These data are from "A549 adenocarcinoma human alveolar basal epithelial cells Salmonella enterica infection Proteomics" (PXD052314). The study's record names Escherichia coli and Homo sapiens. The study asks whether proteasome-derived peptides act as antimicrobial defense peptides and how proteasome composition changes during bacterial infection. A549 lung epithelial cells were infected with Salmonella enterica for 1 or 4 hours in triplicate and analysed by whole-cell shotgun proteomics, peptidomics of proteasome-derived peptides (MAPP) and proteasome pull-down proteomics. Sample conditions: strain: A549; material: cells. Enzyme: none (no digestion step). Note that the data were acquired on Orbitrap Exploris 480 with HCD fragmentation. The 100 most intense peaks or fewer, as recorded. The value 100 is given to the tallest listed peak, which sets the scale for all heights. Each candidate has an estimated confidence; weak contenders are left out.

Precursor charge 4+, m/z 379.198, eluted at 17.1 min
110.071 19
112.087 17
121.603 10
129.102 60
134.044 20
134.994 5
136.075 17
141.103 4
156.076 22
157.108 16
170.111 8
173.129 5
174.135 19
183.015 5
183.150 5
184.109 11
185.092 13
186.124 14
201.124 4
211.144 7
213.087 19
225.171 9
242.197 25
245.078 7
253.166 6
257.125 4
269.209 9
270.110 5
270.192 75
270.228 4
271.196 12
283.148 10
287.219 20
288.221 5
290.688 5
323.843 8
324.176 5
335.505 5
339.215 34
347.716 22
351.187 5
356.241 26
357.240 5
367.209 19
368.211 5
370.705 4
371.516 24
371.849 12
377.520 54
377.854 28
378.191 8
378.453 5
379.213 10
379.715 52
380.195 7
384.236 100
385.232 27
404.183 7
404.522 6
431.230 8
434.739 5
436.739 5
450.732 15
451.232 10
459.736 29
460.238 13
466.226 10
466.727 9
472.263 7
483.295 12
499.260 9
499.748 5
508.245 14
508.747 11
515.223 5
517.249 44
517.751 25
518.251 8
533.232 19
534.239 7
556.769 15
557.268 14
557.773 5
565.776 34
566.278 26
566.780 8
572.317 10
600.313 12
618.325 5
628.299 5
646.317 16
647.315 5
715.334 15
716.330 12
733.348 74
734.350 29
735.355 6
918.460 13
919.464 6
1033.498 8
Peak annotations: {"134.044": "y1", "533.232": "y4", "646.317": "y5", "733.348": "y6", "431.230": "y7++", "918.460": "y8", "459.736": "y8++", "1033.498": "y9", "517.249": "y9++", "565.776": "y10++", "377.520": "y10+++", "270.192": "b2", "384.236": "b3", "434.739": "b8++", "245.078": "y2-H2O", "515.223": "y4-H2O", "628.299": "y5-H2O", "715.334": "y6-H2O", "450.732": "y8-H2O++", "508.245": "y9-H2O++", "556.769": "y10-H2O++", "253.166": "b2-NH3", "367.209": "b3-NH3", "184.109": "b3-NH3++", "242.197": "a2", "356.241": "a3", "173.129": "internal-SI-CO", "185.092": "internal-PD-CO", "186.124": "internal-GK", "201.124": "internal-SI", "213.087": "internal-PD", "270.110": "internal-PDG", "112.087": "imm. R-NH3", "271.196": "b2 isotope", "368.211": "b3-NH3 isotope", "377.854": "y10+++ isotope", "378.191": "y10+++ 2nd isotope", "451.232": "y8-H2O++ isotope", "460.238": "y8++ isotope", "508.747": "y9-H2O++ isotope", "517.751": "y9++ isotope", "518.251": "y9++ 2nd isotope", "534.239": "y4 isotope", "557.268": "y10-H2O++ isotope", "557.773": "y10-H2O++ 2nd isotope", "566.278": "y10++ isotope", "566.780": "y10++ 2nd isotope", "647.315": "y5 isotope", "734.350": "y6 isotope", "735.355": "y6 2nd isotope", "919.464": "y8 isotope"}
Best candidate: RLNPDGKSIRNED
Confidence: 0.99
Next best: none found
Mods: none
Molecular formula: C61H104N22O23
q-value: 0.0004
From protein: DnaJ homolog subfamily B member 1 (DNAJB1, P25685)
Residues: 189-201
Taxon: Homo sapiens
Observed mass: 1512.763 Da
Order not shown by the fragments: R1-L2, R10-E12